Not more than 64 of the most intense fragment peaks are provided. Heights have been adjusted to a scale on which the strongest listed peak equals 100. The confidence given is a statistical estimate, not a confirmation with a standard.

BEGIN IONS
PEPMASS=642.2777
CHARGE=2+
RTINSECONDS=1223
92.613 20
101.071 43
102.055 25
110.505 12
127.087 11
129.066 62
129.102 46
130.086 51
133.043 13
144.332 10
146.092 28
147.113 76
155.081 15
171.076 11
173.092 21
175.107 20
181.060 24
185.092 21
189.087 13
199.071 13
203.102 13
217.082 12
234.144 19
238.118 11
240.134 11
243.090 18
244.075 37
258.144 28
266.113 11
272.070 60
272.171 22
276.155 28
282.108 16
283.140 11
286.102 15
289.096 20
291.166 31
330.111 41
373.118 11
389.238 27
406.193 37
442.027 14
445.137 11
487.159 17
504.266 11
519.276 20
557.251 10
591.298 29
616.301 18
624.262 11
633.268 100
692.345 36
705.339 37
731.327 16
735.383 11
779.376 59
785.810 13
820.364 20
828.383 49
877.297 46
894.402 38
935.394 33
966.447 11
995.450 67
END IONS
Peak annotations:
y1: 147.113
y2: 276.155
y3: 389.238
y4: 504.266
y5: 591.298
y6: 692.345
y7: 779.376
y8: 894.402
y9: 995.450
b2: 289.096
y1-H2O: 129.102
y1-NH3: 130.086
y2-H2O: 258.144
b2-NH3: 272.070
b3-NH3: 373.118
b4-H2O: 487.159
b8-H2O: 877.297
a1: 101.071
parent-H2O++: 633.268
internal ST-H2O: 171.076
internal ST: 189.087
internal TD-H2O: 199.071
internal TD: 217.082
immonium E: 102.055
immonium C(cam): 133.043
Best match: QC[Carbamidomethyl]TDSTSDLEK
Confidence: firm
Alternatives: none in contention
PTMs: carbamidomethylation on C2
Calculated monoisotopic mass: 1282.5347 Da
Mass error: +4.8 ppm
Explained intensity: 52%
Cleavages seen: 9 of 10
Order taken from the database: Q1-C2
Probably mixed in: EAM[Oxidation]DDGEIDGSK, 2+, precursor 641.76. Ions: y2 234.144, y3 291.166, y4 406.193, y5 519.276, y7 705.339, y8 820.364, y9 935.394

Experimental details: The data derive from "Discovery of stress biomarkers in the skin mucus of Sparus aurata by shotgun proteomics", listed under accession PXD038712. The sample was taken from Sparus aurata. Conditions of this sample: material: skin mucus; treatment: hypoxia. The sample was digested using trypsin. Tandem mass spectra were obtained on Q Exactive.